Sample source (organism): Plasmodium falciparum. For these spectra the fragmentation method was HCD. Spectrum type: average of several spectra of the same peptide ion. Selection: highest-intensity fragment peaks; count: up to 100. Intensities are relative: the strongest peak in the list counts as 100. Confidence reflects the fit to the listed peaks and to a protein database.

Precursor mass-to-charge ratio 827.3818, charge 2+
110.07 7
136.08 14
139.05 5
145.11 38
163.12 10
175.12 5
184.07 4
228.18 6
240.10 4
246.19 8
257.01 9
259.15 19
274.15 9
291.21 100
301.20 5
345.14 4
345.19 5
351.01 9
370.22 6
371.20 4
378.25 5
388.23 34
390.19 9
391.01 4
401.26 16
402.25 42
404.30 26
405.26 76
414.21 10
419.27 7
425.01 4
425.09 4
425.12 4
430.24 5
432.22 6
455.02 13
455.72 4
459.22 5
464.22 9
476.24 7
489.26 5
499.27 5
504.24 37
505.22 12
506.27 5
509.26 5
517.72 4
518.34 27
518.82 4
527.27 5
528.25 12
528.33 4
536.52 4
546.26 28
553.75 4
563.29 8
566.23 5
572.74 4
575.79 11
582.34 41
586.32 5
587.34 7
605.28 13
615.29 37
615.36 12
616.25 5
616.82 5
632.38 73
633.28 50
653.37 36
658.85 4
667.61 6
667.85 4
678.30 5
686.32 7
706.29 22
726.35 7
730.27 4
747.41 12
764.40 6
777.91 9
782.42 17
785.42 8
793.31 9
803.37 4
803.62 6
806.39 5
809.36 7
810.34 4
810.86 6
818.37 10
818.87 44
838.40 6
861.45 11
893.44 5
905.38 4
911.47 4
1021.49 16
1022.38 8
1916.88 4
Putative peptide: [iTRAQ4plex]-NMNEC[Carbamidomethyl]NDNINK[iTRAQ4plex] (almost certain)
Modifications: an iTRAQ 4-plex tag on the N-terminus, carbamidomethylation on C5 and an iTRAQ 4-plex tag on K11
Molecular formula: C59[13C]6H108N20[15N]2O24S2
Monoisotopic mass: 1652.7490 Da
Matched intensity: 47%
Order taken from the database: none
Peaks accounted for:
* 145.11 = tag ion
* 259.15 = b1
* 291.21 = y1
* 388.23 = y2-NH3
* 390.19 = b2
* 405.26 = y2
* 476.24 = a3
* 504.24 = b3
* 518.34 = y3
* 605.28 = a4
* 615.36 = y4-NH3
* 616.25 = b4-NH3
* 632.38 = y4
* 633.28 = b4
* 747.41 = y5
* 793.31 = b5
* 818.37 = precursor-H2O^2
* 818.87 = precursor-NH3^2
* 861.45 = y6
* 1021.49 = y7
* 1022.38 = b7